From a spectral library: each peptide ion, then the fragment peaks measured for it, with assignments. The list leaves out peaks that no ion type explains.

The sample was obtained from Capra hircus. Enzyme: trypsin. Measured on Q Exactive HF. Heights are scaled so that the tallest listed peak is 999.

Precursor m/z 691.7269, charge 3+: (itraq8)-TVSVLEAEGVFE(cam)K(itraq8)
784.45/999 <y3+>, 637.38/948 <y2+>, 592.36/482 <b3+>, 102.06/452 <imm(E)>, 804.51/425 <b5+>, 574.35/356 <b3-H2O+>, 933.56/333 <b6+>, 505.32/253 <b2+>,
940.54/236 <y5+>, 451.31/236 <y1+>, 673.42/223 <b4-H2O+>, 406.26/204 <b1+>, 487.31/173 <b2-H2O+>, 1190.67/144 <b9+>, 258.11/131 <int AEG>
Assignment confidence: strong, 90%